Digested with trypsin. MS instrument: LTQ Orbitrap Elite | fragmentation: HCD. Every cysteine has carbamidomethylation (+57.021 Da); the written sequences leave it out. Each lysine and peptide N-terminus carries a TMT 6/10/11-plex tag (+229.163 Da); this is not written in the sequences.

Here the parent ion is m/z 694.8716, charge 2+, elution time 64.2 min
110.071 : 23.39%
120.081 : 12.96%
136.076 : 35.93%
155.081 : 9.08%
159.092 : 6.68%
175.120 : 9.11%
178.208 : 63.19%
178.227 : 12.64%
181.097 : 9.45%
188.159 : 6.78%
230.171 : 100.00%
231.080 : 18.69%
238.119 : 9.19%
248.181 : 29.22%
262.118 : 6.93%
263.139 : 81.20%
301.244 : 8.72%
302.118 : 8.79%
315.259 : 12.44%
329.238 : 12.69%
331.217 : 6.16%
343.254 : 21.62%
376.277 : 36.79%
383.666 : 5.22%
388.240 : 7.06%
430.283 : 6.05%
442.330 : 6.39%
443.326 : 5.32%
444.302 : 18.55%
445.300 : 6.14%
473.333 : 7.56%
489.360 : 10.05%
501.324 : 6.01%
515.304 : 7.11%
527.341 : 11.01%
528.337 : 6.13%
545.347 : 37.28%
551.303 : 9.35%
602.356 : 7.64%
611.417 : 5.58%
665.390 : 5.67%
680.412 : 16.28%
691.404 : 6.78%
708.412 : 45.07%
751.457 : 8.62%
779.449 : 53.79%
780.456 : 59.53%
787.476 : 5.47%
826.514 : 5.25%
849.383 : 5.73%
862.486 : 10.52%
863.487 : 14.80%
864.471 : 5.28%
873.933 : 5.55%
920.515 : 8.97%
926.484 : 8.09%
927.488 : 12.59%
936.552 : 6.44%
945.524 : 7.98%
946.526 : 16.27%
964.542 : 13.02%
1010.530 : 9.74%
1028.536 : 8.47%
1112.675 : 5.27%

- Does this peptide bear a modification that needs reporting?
  Yes, it has oxidation on M6.

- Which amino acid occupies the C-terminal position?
  Phenylalanine, i.e. F.

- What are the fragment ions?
  263.14 [y2], 343.25 [b1], 444.30 [b2], 545.35 [b3], 708.41 [b4], 779.45 [b5], 926.48 [b6], 527.34 [b3-H2O], 862.49 [b6-CH4SO], 315.26 [a1], 751.46 [a5], 120.08 [F immonium], 136.08 [Y immonium], 230.17 [whole tag]

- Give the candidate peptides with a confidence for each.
  LTTYAM[Oxidation]TVPF (99%)

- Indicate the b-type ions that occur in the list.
  b1, b2, b3, b4, b5 and b6.

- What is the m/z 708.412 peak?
  The ion at m/z 708.412 is b4, corresponding to the first 4 residues (LTTY), charge 1+.